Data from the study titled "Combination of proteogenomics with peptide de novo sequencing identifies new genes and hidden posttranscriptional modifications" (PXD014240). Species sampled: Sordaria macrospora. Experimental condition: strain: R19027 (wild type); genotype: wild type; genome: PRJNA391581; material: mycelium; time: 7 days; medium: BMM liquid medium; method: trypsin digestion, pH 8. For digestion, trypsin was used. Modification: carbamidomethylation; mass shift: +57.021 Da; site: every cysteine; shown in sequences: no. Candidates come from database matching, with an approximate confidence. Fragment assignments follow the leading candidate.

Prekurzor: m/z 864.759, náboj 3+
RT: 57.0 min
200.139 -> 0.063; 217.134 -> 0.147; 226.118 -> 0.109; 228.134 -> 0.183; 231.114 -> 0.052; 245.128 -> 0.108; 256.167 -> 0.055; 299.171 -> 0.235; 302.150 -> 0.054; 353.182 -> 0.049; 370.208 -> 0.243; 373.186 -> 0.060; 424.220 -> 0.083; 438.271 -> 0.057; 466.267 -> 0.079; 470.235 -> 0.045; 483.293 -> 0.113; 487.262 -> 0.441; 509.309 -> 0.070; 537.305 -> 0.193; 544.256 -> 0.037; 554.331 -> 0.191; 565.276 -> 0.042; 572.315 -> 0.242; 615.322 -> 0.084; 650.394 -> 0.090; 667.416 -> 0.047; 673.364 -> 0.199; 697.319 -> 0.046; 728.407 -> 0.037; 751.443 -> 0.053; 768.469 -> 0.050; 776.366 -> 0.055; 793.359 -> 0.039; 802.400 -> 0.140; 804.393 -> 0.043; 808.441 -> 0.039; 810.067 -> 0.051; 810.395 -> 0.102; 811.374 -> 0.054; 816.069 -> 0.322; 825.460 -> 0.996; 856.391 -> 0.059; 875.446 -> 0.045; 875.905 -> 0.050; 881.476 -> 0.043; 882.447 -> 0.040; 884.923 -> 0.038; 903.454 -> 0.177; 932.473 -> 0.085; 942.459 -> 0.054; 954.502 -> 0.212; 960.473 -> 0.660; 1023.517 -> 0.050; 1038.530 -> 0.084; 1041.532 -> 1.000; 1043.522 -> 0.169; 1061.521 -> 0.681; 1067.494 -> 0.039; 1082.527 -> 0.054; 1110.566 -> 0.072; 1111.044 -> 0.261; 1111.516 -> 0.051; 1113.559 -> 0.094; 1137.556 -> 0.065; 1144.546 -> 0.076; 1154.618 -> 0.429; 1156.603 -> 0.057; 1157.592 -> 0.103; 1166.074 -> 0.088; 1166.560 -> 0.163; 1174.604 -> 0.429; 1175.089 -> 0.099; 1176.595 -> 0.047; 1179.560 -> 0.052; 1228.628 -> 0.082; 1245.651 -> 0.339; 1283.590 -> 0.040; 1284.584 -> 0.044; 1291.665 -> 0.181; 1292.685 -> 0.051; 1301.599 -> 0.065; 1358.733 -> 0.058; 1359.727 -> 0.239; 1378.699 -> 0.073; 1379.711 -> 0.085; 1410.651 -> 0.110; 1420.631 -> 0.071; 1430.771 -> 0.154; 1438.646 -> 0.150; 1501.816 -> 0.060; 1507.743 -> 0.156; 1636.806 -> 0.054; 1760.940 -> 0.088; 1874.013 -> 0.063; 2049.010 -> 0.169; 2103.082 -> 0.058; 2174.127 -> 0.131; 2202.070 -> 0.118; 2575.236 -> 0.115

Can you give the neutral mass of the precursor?
Using (m/z − 1.00728) × 3, the mass is 2591.255 Da.

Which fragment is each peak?
y4 487.262, y5 615.322, y6 728.407, y7 825.460, y8 954.502, y9 1041.532, y10 1154.618, y11 1291.665, y12 1378.699, y13 1507.743, y17 2049.010, b2 245.128, b3 373.186, b5 544.256, b11 1301.599, b12 1438.646, b13++ 776.366, y4-NH3 470.235, y7-NH3 808.441, y9-H2O 1023.517, y19-H2O 2202.070, y20-NH3++ 1166.074, b9-H2O 1067.494, b11-H2O 1283.590, b11-NH3 1284.584, b12-H2O 1420.631, b14-NH3++ 811.374, b15-NH3++ 875.905, a2 217.134, a12 1410.651, int. PLQPT 537.305, y12 isotope 1379.711

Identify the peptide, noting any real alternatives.
FPQGNWNLQESHLSEPLQPTNR - 0.99

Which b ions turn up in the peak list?
b2, b3, b5, b11, b12 and b13.

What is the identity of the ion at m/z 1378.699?
m/z 1378.699: y12, the last 12 residues (SHLSEPLQPTNR), charge 1+.